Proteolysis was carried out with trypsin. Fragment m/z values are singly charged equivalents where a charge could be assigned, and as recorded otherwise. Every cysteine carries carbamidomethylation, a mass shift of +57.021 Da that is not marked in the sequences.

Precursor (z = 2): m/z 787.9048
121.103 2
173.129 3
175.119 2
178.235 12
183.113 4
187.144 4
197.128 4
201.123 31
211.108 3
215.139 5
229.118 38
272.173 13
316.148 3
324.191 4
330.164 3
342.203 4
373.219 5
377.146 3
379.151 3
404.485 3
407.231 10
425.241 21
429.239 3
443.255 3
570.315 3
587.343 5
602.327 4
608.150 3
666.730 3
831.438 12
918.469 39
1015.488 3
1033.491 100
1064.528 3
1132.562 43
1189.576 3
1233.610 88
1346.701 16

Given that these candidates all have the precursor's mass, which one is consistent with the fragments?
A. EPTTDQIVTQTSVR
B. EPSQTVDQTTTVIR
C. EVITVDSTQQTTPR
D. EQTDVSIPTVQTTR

Answer C: EVITVDSTQQTTPR.

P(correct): 99%
Labelled peaks:
1033.491 y9
1233.610 y11
1132.562 y10
918.469 y8
229.118 b2
201.123 a2
425.241 b4-H2O
1346.701 y12
272.173 y2
831.438 y7
373.219 y3
215.139 int. IT
187.144 int. IT-CO
602.327 y5
324.191 b3-H2O
197.128 int. IT-H2O
342.203 b3
1015.488 y9-H2O
443.255 b4
211.108 b2-H2O
429.239 int. ITVD
175.119 y1